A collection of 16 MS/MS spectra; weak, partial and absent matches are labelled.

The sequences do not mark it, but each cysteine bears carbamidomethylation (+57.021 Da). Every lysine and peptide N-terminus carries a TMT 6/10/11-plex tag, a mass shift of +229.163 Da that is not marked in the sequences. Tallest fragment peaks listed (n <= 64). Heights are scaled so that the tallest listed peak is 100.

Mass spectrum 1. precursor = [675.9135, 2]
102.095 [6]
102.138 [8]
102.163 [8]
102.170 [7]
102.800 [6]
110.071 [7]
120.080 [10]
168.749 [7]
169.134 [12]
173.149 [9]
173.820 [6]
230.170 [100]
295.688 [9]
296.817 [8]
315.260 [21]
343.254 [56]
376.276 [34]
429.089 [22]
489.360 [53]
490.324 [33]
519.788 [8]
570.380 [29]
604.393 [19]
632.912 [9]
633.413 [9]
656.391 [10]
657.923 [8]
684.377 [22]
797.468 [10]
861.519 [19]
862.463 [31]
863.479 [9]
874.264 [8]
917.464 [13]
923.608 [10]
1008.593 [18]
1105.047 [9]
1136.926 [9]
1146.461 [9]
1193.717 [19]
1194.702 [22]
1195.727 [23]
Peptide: LFWADLK (confidence 0.98)
Chemical formula: C61[13C]8H105N11[15N]2O14; Residues the ladder does not order: W3-A4
Ion assignments:
| m/z | ion |
|---|---|
| 376.276 | y(1) |
| 489.360 | y(2) |
| 604.393 | y(3) |
| 343.254 | b(1) |
| 490.324 | b(2) |
| 862.463 | b(5) |
| 315.260 | a(1) |
| 120.080 | imm. F |
| 230.170 | tag ion |

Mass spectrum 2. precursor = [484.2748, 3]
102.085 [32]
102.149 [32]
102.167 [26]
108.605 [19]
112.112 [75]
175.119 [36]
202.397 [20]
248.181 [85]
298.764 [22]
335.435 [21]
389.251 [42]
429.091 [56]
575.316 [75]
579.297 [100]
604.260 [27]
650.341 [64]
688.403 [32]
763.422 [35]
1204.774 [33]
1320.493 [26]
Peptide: SFDALLADLTR (confidence 0.99)
Chemical formula: C62[13C]4H108N15[15N]O20; Residues the ladder does not order: S1-D3, A7-D8, L9-T10
Ion assignments:
| m/z | ion |
|---|---|
| 175.119 | y(1) |
| 389.251 | y(3) |
| 575.316 | y(5) |
| 688.403 | y(6) |
| 579.297 | b(3) |
| 650.341 | b(4) |
| 763.422 | b(5) |

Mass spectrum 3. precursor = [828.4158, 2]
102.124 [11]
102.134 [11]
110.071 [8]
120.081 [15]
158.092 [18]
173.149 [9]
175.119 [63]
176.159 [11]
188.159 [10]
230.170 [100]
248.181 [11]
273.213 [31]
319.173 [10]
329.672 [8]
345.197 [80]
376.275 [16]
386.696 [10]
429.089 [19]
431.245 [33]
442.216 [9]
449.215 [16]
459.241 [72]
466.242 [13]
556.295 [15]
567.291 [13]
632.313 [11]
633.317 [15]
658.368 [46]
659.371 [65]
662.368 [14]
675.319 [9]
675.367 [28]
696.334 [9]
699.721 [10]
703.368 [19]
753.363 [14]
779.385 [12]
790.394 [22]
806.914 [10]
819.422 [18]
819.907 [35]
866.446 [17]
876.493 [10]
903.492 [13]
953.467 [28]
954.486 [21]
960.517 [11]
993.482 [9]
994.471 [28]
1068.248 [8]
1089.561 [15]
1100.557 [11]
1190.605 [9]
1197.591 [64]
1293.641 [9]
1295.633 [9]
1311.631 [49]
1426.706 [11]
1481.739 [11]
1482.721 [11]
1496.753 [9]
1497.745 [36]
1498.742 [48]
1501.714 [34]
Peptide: DNPFSLGETFGSR (confidence 0.99)
Chemical formula: C70[13C]4H111N18[15N]O24; Residues the ladder does not order: G11-S12
Ion assignments:
| m/z | ion |
|---|---|
| 175.119 | y(1) |
| 319.173 | y(3) |
| 466.242 | y(4) |
| 567.291 | y(5) |
| 696.334 | y(6) |
| 753.363 | y(7) |
| 866.446 | y(8) |
| 953.467 | y(9) |
| 1100.557 | y(10) |
| 1197.591 | y(11) |
| 1311.631 | y(12) |
| 345.197 | b(1) |
| 459.241 | b(2) |
| 556.295 | b(3) |
| 703.368 | b(4) |
| 790.394 | b(5) |
| 903.492 | b(6) |
| 960.517 | b(7) |
| 1089.561 | b(8) |
| 1190.605 | b(9) |
| 1481.739 | b(12) |
| 158.092 | y(1)-NH3 |
| 449.215 | y(4)-NH3 |
| 1293.641 | y(12)-H2O |
| 442.216 | b(2)-NH3 |
| 431.245 | a(2) |
| 675.367 | a(4) |
| 819.422 | p-H2O++ |
| 819.907 | p-NH3++ |
| 120.081 | imm. F |
| 230.170 | tag ion |

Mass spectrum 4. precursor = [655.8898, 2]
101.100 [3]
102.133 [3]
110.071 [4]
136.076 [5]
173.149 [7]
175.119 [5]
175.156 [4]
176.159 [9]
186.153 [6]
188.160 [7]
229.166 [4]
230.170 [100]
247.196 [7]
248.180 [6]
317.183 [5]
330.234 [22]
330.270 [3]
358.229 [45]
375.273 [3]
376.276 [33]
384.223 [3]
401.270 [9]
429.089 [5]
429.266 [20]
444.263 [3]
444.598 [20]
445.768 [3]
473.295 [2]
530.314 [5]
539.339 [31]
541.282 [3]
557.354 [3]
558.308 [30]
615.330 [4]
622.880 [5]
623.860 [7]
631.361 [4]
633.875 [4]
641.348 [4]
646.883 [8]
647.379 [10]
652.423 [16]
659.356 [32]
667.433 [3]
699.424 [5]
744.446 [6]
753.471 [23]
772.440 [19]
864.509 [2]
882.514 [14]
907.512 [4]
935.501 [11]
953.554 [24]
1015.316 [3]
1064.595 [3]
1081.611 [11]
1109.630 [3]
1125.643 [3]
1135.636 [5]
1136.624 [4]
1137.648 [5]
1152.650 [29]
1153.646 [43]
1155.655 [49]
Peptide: QAETLYK (confidence 0.99)
Chemical formula: C54[13C]8H101N11[15N]2O17; Residues the ladder does not order: none
Ion assignments:
| m/z | ion |
|---|---|
| 376.276 | y(1) |
| 539.339 | y(2) |
| 652.423 | y(3) |
| 753.471 | y(4) |
| 882.514 | y(5) |
| 953.554 | y(6) |
| 358.229 | b(1) |
| 429.266 | b(2) |
| 558.308 | b(3) |
| 659.356 | b(4) |
| 772.440 | b(5) |
| 935.501 | b(6) |
| 864.509 | y(5)-H2O |
| 541.282 | b(3)-NH3 |
| 641.348 | b(4)-H2O |
| 330.234 | a(1) |
| 401.270 | a(2) |
| 530.314 | a(3) |
| 631.361 | a(4) |
| 744.446 | a(5) |
| 907.512 | a(6) |
| 646.883 | p-H2O++ |
| 647.379 | p-NH3++ |
| 136.076 | imm. Y |
| 230.170 | tag ion |

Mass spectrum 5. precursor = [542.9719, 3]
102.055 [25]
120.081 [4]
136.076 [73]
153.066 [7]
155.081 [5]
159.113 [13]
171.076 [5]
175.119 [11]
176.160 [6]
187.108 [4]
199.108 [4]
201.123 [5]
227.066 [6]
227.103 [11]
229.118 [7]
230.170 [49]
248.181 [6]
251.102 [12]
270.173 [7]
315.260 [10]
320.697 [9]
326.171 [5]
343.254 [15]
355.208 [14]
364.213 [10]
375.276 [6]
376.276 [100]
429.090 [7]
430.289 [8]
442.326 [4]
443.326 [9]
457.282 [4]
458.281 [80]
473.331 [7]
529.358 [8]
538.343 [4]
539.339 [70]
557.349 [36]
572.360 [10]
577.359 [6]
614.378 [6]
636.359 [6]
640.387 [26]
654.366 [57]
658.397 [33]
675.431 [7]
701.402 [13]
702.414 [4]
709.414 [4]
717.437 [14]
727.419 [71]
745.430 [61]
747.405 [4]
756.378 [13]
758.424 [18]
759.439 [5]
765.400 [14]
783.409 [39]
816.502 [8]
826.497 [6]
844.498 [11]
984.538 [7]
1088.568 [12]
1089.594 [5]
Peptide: LDVTSVEDYK (confidence 0.99)
Chemical formula: C67[13C]8H121N13[15N]2O24; Residues the ladder does not order: none
Ion assignments:
| m/z | ion |
|---|---|
| 376.276 | y(1) |
| 539.339 | y(2) |
| 270.173 | y(2)++ |
| 654.366 | y(3) |
| 783.409 | y(4) |
| 343.254 | b(1) |
| 458.281 | b(2) |
| 557.349 | b(3) |
| 658.397 | b(4) |
| 745.430 | b(5) |
| 844.498 | b(6) |
| 1088.568 | b(8) |
| 636.359 | y(3)-H2O |
| 765.400 | y(4)-H2O |
| 640.387 | b(4)-H2O |
| 727.419 | b(5)-H2O |
| 315.260 | a(1) |
| 430.289 | a(2) |
| 529.358 | a(3) |
| 717.437 | a(5) |
| 816.502 | a(6) |
| 159.113 | internal SV-CO |
| 187.108 | internal SV |
| 201.123 | internal VT |
| 229.118 | internal VE |
| 102.055 | imm. E |
| 136.076 | imm. Y |
| 230.170 | tag ion |

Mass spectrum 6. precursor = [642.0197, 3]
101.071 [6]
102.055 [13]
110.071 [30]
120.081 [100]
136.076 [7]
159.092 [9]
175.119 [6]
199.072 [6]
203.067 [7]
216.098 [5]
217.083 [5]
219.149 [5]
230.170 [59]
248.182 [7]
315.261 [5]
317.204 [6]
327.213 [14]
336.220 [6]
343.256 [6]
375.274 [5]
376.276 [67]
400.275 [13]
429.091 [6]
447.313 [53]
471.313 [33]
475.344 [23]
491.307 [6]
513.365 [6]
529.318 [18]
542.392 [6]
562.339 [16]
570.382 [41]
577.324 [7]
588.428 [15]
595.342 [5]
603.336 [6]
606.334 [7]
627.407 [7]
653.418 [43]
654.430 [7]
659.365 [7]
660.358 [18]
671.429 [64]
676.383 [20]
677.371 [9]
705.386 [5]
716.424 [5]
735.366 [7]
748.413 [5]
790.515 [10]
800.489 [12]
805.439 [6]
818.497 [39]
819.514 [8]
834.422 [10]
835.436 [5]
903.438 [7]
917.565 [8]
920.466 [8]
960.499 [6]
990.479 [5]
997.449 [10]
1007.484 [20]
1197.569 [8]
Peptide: GLAVTFVSDENDAK (confidence 0.99)
Chemical formula: C79[13C]8H140N18[15N]2O28; Residues the ladder does not order: G1-L2, S8-E10
Ion assignments:
| m/z | ion |
|---|---|
| 376.276 | y(1) |
| 447.313 | y(2) |
| 562.339 | y(3) |
| 676.383 | y(4) |
| 1007.484 | y(7) |
| 400.275 | b(2) |
| 471.313 | b(3) |
| 570.382 | b(4) |
| 671.429 | b(5) |
| 818.497 | b(6) |
| 917.565 | b(7) |
| 653.418 | b(5)-H2O |
| 800.489 | b(6)-H2O |
| 203.067 | internal SD |
| 102.055 | imm. E |
| 120.081 | imm. F |
| 230.170 | tag ion |

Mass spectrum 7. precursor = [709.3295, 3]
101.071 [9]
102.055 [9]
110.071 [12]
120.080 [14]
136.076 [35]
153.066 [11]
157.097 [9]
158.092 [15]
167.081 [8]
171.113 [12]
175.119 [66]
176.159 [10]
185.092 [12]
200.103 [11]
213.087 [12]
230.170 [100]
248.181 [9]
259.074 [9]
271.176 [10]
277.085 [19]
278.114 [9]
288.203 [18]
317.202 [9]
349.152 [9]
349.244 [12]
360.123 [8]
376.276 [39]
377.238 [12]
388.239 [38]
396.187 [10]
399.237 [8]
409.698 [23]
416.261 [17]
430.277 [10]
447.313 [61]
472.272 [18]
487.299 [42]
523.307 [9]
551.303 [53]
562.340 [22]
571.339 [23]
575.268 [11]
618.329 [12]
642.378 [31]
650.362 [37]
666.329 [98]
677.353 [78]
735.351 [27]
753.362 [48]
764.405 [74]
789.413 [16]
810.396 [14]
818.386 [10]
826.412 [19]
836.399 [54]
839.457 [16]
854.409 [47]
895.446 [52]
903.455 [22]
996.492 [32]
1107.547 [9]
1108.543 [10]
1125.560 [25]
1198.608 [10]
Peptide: SAYDSTM[Oxidation]ETMNYAQIR (confidence 0.99)
Chemical formula: C86[13C]4H141N22[15N]O32S2; Residues the ladder does not order: M7-E8
Ion assignments:
| m/z | ion |
|---|---|
| 175.119 | y(1) |
| 288.203 | y(2) |
| 416.261 | y(3) |
| 487.299 | y(4) |
| 650.362 | y(5) |
| 764.405 | y(6) |
| 895.446 | y(7) |
| 996.492 | y(8) |
| 317.202 | b(1) |
| 388.239 | b(2) |
| 551.303 | b(3) |
| 666.329 | b(4) |
| 753.362 | b(5) |
| 854.409 | b(6) |
| 158.092 | y(1)-NH3 |
| 271.176 | y(2)-NH3 |
| 399.237 | y(3)-NH3 |
| 735.351 | b(5)-H2O |
| 836.399 | b(6)-H2O |
| 523.307 | a(3) |
| 826.412 | a(6) |
| 200.103 | internal AQ |
| 259.074 | internal M[Oxidation]E-H2O |
| 277.085 | internal M[Oxidation]E |
| 278.114 | internal NY |
| 349.152 | internal NYA |
| 101.071 | imm. Q |
| 102.055 | imm. E |
| 136.076 | imm. Y |
| 230.170 | tag ion |

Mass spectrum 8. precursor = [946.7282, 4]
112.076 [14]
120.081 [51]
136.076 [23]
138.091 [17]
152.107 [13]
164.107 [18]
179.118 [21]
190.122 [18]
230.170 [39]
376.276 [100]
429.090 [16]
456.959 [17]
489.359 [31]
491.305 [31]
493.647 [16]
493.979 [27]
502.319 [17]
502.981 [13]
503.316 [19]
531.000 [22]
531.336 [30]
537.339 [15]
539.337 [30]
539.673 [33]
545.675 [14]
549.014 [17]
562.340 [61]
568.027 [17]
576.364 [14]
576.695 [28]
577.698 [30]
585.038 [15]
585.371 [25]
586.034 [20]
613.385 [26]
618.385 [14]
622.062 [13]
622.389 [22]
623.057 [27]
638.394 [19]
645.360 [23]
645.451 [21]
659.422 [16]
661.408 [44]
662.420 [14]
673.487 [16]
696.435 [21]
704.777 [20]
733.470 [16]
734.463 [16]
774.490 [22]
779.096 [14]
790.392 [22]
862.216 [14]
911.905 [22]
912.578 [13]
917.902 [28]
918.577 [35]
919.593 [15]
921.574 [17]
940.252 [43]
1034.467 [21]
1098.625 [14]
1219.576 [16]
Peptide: MTEAQEDGQSTSELIGQFGVGFYSAFLVADK (confidence 0.90)
Chemical formula: C163[13C]8H261N37[15N]2O55S; Residues the ladder does not order: M1-Q5, E6-D7, G8-F26
Ion assignments:
| m/z | ion |
|---|---|
| 376.276 | y(1) |
| 491.305 | y(2) |
| 562.340 | y(3) |
| 661.408 | y(4) |
| 774.490 | y(5) |
| 790.392 | b(5) |
| 1034.467 | b(7) |
| 120.081 | imm. F |
| 136.076 | imm. Y |
| 230.170 | tag ion |

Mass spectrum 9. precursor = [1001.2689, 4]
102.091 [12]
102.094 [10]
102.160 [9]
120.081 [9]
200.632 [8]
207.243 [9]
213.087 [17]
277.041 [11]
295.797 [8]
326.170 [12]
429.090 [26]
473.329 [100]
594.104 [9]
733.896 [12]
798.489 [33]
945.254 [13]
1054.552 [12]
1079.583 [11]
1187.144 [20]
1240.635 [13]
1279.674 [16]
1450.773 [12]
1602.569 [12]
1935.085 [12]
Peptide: GGPGGGLAEEGELIEVVHLNVDDAQAFADNPDIPK (confidence 0.60)
Ion assignments:
| m/z | ion |
|---|---|
| 473.329 | y(2) |
| 798.489 | y(5) |
| 1054.552 | b(10) |
| 1240.635 | b(12) |
| 1079.583 | b(20)++ |
| 1279.674 | b(24)++ |
| 213.087 | internal PD |
| 120.081 | imm. F |

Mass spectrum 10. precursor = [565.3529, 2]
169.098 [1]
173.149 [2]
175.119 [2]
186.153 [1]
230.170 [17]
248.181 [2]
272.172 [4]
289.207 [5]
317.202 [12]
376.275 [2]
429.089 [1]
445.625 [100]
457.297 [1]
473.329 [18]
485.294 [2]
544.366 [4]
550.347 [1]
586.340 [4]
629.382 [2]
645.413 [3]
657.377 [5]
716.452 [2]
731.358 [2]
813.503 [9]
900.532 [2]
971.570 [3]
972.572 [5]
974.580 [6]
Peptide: SPATAPK (confidence 0.90)
Chemical formula: C45[13C]8H90N10[15N]2O14; Residues the ladder does not order: none
Ion assignments:
| m/z | ion |
|---|---|
| 376.275 | y(1) |
| 473.329 | y(2) |
| 544.366 | y(3) |
| 645.413 | y(4) |
| 716.452 | y(5) |
| 813.503 | y(6) |
| 317.202 | b(1) |
| 485.294 | b(3) |
| 586.340 | b(4) |
| 657.377 | b(5) |
| 289.207 | a(1) |
| 457.297 | a(3) |
| 629.382 | a(5) |
| 230.170 | tag ion |

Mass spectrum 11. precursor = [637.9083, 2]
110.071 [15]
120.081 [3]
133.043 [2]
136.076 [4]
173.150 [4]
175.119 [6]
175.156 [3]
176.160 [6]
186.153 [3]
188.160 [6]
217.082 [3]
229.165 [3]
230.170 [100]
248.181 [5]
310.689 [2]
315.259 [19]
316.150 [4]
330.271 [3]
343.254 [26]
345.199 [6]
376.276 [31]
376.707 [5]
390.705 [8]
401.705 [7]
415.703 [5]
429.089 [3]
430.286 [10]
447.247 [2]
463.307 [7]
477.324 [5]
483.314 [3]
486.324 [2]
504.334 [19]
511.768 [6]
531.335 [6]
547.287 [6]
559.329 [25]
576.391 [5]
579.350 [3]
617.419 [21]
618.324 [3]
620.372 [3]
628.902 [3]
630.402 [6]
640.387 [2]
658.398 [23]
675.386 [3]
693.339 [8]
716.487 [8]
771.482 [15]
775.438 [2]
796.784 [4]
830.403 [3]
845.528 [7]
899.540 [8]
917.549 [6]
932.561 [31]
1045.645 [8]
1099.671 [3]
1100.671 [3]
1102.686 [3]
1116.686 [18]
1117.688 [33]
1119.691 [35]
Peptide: ISEVLQK (confidence 0.99)
Chemical formula: C52[13C]8H105N11[15N]2O16; Residues the ladder does not order: none
Ion assignments:
| m/z | ion |
|---|---|
| 376.276 | y(1) |
| 504.334 | y(2) |
| 617.419 | y(3) |
| 716.487 | y(4) |
| 845.528 | y(5) |
| 932.561 | y(6) |
| 343.254 | b(1) |
| 430.286 | b(2) |
| 559.329 | b(3) |
| 658.398 | b(4) |
| 771.482 | b(5) |
| 899.540 | b(6) |
| 486.324 | y(2)-H2O |
| 640.387 | b(4)-H2O |
| 315.259 | a(1) |
| 531.335 | a(3) |
| 630.402 | a(4) |
| 628.902 | p-H2O++ |
| 316.150 | internal SEV |
| 230.170 | tag ion |

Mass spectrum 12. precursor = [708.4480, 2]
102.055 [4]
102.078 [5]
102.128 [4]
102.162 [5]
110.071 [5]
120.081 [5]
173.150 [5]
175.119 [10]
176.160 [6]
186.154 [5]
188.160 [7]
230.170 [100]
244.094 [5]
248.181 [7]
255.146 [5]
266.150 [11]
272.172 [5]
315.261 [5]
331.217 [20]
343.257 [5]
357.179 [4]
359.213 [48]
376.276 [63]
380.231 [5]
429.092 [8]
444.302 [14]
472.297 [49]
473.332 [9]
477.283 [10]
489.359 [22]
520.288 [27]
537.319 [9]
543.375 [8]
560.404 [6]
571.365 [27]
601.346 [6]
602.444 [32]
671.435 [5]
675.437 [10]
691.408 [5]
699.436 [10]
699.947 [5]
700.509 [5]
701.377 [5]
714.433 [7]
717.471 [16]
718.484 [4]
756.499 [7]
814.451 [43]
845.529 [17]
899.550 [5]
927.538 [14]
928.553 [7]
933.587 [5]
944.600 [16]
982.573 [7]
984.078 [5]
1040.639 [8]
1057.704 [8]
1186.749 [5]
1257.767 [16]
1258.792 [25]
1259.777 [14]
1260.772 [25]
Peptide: ELVQDLLK (confidence 0.99)
Chemical formula: C59[13C]8H116N12[15N]2O18; Residues the ladder does not order: none
Ion assignments:
| m/z | ion |
|---|---|
| 376.276 | y(1) |
| 489.359 | y(2) |
| 602.444 | y(3) |
| 717.471 | y(4) |
| 845.529 | y(5) |
| 944.600 | y(6) |
| 359.213 | b(1) |
| 472.297 | b(2) |
| 571.365 | b(3) |
| 814.451 | b(5) |
| 927.538 | b(6) |
| 331.217 | a(1) |
| 444.302 | a(2) |
| 543.375 | a(3) |
| 244.094 | internal QD |
| 357.179 | internal QDL |
| 102.055 | imm. E |
| 230.170 | tag ion |

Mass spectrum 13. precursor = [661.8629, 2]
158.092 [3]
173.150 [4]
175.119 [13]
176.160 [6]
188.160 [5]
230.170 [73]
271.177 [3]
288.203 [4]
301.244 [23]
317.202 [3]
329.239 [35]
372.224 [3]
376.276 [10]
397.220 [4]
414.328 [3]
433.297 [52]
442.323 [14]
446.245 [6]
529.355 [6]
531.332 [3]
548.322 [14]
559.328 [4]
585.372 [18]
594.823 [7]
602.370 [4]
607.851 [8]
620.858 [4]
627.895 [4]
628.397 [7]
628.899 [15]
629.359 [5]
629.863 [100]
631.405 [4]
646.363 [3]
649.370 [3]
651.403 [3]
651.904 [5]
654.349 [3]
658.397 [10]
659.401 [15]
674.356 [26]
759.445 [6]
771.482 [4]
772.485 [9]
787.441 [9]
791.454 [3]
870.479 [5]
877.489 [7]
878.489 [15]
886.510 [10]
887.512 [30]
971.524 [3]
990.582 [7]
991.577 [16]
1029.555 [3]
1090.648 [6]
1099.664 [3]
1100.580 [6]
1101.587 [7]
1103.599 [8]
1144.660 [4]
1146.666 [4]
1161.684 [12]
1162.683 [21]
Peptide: SEIDLM[Oxidation]TIR (confidence 0.90)
Chemical formula: C53[13C]4H100N13[15N]O19S; Residues the ladder does not order: M6-T7
Ion assignments:
| m/z | ion |
|---|---|
| 175.119 | y(1) |
| 288.203 | y(2) |
| 649.370 | y(5) |
| 877.489 | y(7) |
| 317.202 | b(1) |
| 446.245 | b(2) |
| 559.328 | b(3) |
| 674.356 | b(4) |
| 787.441 | b(5) |
| 158.092 | y(1)-NH3 |
| 271.177 | y(2)-NH3 |
| 372.224 | y(3)-NH3 |
| 585.372 | y(5)-CH4SO |
| 870.479 | b(6)-CH4SO |
| 971.524 | b(7)-CH4SO |
| 531.332 | a(3) |
| 646.363 | a(4) |
| 759.445 | a(5) |
| 629.863 | p-CH4SO++ |
| 230.170 | tag ion |

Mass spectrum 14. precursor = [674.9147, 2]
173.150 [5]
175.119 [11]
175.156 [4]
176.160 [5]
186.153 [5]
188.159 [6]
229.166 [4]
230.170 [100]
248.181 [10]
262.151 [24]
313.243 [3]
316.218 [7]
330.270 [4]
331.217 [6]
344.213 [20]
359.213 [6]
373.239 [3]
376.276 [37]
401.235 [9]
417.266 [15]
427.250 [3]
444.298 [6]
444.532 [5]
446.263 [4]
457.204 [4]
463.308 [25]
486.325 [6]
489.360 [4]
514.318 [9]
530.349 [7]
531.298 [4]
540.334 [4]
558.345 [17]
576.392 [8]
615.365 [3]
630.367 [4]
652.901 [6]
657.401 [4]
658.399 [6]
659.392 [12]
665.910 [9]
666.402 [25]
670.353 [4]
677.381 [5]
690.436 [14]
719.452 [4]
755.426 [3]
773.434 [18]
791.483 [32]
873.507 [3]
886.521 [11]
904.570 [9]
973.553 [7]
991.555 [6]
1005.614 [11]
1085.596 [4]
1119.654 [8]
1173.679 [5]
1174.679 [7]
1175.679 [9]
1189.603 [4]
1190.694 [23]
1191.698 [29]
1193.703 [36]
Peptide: NTITNLSK (confidence 0.99)
Chemical formula: C53[13C]8H107N13[15N]2O18; Residues the ladder does not order: none
Ion assignments:
| m/z | ion |
|---|---|
| 376.276 | y(1) |
| 463.308 | y(2) |
| 576.392 | y(3) |
| 690.436 | y(4) |
| 791.483 | y(5) |
| 904.570 | y(6) |
| 1005.614 | y(7) |
| 344.213 | b(1) |
| 558.345 | b(3) |
| 659.392 | b(4) |
| 773.434 | b(5) |
| 886.521 | b(6) |
| 973.553 | b(7) |
| 427.250 | b(2)-H2O |
| 540.334 | b(3)-H2O |
| 755.426 | b(5)-H2O |
| 316.218 | a(1) |
| 417.266 | a(2) |
| 530.349 | a(3) |
| 665.910 | p-H2O++ |
| 666.402 | p-NH3++ |
| 230.170 | tag ion |

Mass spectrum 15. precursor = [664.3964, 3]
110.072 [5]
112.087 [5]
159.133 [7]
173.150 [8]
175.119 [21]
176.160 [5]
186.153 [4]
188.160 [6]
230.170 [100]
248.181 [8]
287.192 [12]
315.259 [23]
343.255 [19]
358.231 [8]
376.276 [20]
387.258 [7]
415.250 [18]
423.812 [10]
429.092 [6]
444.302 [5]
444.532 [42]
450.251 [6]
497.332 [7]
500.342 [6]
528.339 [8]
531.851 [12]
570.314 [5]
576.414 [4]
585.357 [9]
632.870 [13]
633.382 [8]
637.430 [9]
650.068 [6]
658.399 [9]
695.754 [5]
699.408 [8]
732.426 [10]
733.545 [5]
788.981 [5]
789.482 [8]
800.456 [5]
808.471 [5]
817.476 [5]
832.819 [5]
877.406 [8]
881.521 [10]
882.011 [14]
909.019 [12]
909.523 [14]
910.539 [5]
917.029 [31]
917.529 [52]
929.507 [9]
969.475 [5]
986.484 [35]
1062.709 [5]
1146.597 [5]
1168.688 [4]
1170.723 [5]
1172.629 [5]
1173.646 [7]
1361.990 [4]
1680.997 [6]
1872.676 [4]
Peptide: GQIGNTESELKK (confidence 0.99)
Chemical formula: C78[13C]12H154N19[15N]3O27; Residues the ladder does not order: S8-E9
Ion assignments:
| m/z | ion |
|---|---|
| 376.276 | y(1) |
| 733.545 | y(2) |
| 423.812 | y(3)++ |
| 1062.709 | y(5) |
| 531.851 | y(5)++ |
| 732.426 | y(9)++ |
| 788.981 | y(10)++ |
| 287.192 | b(1) |
| 415.250 | b(2) |
| 528.339 | b(3) |
| 585.357 | b(4) |
| 699.408 | b(5) |
| 800.456 | b(6) |
| 929.507 | b(7) |
| 808.471 | b(11)++ |
| 387.258 | a(2) |
| 500.342 | a(3) |
| 658.399 | p-H2O+++ |
| 230.170 | tag ion |
| 789.482 | y(10)++ iso1 |

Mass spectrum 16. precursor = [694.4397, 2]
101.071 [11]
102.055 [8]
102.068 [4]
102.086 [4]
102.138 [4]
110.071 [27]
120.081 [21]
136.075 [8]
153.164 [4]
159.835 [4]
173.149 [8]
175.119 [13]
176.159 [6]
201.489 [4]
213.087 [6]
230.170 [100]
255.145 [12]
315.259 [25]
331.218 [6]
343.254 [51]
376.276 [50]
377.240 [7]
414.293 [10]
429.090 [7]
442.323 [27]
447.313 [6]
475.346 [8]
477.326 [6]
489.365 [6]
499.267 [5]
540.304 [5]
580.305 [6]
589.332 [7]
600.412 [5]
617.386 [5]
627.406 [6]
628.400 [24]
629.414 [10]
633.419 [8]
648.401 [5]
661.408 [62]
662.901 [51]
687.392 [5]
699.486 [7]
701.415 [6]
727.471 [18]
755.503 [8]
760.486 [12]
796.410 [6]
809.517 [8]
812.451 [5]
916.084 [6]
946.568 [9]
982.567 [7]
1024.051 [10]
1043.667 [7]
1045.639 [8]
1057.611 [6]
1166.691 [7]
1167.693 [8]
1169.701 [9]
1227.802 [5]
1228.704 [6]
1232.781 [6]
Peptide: LVWVPSTK (confidence 0.99)
Chemical formula: C61[13C]8H112N12[15N]2O15; Residues the ladder does not order: P5-S6
Ion assignments:
| m/z | ion |
|---|---|
| 376.276 | y(1) |
| 477.326 | y(2) |
| 661.408 | y(4) |
| 760.486 | y(5) |
| 946.568 | y(6) |
| 1045.639 | y(7) |
| 343.254 | b(1) |
| 442.323 | b(2) |
| 628.400 | b(3) |
| 727.471 | b(4) |
| 315.259 | a(1) |
| 600.412 | a(3) |
| 230.170 | tag ion |

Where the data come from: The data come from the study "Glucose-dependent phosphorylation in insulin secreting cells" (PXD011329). The sample under study is from Rattus norvegicus. Protease for the digest: trypsin. Instrument | LTQ Orbitrap Elite.